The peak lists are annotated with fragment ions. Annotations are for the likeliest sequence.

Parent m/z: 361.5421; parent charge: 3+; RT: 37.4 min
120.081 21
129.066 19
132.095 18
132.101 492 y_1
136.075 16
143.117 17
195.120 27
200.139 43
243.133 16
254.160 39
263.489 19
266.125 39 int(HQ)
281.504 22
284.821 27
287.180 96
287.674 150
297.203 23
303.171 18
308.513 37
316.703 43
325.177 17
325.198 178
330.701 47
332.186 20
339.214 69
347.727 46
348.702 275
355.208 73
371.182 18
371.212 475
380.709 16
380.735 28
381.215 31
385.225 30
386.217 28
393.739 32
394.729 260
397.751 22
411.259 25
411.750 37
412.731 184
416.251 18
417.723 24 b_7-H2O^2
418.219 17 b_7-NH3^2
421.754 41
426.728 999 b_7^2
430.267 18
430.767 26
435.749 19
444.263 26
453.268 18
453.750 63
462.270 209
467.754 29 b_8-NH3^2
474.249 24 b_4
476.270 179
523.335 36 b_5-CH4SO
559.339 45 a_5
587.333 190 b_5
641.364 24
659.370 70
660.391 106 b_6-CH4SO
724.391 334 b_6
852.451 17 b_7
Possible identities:
#1 M[Oxidation]RLGLHQVL [very likely, 95%]
PTMs: oxidation on M1
Elemental formula: C47H83N15O12S
Calculated monoisotopic mass: 1081.6066 Da
Share of listed intensity explained: 42%
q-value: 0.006
Taxon: Homo sapiens

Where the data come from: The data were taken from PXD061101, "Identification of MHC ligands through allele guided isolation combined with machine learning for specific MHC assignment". The sample was taken from Homo sapiens. Sample conditions: strain: LP-1; material: cell line MHC class I immunopeptides; extract: sequential acetonitrile elution (mix). These peptides were analyzed without prior protease digestion. The mass spectrometer used was Q Exactive, with HCD as the fragmentation method.